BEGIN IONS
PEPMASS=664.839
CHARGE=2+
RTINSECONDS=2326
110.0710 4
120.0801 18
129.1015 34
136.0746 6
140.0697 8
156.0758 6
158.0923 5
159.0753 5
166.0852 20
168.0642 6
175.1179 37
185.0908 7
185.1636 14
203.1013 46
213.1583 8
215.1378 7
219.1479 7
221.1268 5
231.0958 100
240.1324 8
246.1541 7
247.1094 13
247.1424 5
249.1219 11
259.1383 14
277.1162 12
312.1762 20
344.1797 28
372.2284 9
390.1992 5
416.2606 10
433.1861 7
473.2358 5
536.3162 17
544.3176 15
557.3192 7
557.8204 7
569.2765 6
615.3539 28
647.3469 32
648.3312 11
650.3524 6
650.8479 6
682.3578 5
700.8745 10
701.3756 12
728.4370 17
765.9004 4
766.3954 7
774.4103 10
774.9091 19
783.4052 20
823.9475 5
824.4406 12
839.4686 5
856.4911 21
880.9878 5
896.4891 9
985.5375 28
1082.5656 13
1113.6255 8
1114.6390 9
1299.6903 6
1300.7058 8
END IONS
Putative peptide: VM(+15.99)WITIAADHR
P(correct): 0.99
Close rivals: none found
Molecular formula: C59H93N17O16S
Bond coverage: 7 of 10
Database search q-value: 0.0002
Precursor neutral mass: 1327.663 Da
Explained peaks: Imm-H = 110.0710, y1-NH3 = 158.0923, y1 = 175.1179, b2 = 247.1094, y2 = 312.1762, b3 = 433.1861, y5 = 569.2765, y6 = 682.3578, y7 = 783.4052, y8 = 896.4891, y9 = 1082.5656
Probable second peptide in the scan: TEIVFTGEKEQLAQAVAR (3+), giving b2 = 231.0958, y2 = 246.1541, b3 = 344.1797, y4 = 416.2606, y5 = 544.3176, y6 = 615.3539, y7 = 728.4370, y8 = 856.4911, y9 = 985.5375, y10 = 1113.6255, y12 = 1299.6903

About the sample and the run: Digestion was done with trypsin. Fragmentation by HCD; spectra measured on Orbitrap Exploris 480.